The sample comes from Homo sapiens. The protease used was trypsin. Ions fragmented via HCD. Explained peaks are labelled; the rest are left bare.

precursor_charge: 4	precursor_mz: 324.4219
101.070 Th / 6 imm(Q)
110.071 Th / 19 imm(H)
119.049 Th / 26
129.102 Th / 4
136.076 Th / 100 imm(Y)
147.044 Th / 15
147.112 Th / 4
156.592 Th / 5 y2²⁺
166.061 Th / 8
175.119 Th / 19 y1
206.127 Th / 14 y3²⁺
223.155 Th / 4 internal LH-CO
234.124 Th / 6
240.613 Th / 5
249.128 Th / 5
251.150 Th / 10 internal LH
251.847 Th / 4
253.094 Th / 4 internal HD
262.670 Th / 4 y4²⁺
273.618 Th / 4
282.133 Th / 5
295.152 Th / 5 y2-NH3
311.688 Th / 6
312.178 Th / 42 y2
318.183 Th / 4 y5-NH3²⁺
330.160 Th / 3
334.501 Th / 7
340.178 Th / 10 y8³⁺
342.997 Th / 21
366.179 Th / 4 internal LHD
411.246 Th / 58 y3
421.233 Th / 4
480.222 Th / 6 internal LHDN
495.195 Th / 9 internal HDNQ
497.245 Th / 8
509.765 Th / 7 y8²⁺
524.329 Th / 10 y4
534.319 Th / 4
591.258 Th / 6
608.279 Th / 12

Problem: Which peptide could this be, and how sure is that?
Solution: YLHDNQIVHR
Confidence: 99%

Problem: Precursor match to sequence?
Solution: Calculated m/z: 324.4217; error: +0.5 ppm.

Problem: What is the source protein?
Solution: Mitogen-activated protein kinase kinase kinase 5 (MAP3K5, Q99683), residues 793 to 802.

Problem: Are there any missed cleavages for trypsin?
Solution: Zero.

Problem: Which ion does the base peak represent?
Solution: What appears at m/z 136.076 is imm(Y), namely the immonium ion of tyrosine.